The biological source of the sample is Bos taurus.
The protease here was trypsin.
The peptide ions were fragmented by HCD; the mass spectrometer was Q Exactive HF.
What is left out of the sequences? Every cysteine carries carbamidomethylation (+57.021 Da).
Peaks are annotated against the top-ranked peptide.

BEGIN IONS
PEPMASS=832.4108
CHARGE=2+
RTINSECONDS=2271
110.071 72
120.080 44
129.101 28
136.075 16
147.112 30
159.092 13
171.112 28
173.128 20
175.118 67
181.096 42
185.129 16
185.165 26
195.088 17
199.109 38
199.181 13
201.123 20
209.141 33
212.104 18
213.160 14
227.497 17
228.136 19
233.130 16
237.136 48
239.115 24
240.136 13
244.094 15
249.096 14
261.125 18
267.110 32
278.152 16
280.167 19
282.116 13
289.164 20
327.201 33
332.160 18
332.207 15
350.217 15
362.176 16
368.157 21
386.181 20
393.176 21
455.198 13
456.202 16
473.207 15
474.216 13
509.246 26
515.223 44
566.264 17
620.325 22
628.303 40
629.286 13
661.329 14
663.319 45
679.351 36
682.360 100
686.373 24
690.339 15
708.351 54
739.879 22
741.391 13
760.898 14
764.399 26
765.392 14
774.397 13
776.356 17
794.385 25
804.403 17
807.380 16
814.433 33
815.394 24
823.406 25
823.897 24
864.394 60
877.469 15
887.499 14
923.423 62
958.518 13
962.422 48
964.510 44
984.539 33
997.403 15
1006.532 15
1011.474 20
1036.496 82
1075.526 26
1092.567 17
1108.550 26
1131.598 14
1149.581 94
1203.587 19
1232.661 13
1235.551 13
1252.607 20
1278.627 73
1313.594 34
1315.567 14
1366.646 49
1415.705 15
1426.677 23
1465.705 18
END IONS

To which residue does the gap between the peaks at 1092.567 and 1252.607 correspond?
The interval measures 160.040 and matches cysteine (C) with carbamidomethylation, residue mass 160.031.

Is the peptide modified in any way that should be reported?
No modifications to list.

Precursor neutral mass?
Using (m/z − 1.00728) × 2, the mass is 1662.807 Da.

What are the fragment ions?
147.112 y1; 278.152 y2; 764.399 y7; 877.469 y8; 964.510 y9; 1092.567 y10; 1252.607 y11; 1366.646 y12; 1465.705 y13; 199.109 b2; 129.101 y1-H2O; 261.125 y2-NH3; 690.339 y6-NH3; 1075.526 y10-NH3; 181.096 b2-H2O; 280.167 b3-H2O; 171.112 a2; 823.406 precursor-H2O²⁺; 823.897 precursor-NH3²⁺

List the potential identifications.
PTVNCQSLGQTSLMK - near certain

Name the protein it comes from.
Thiol proteinase inhibitor (KNG1, A0A140T8C8), residues 358 to 372.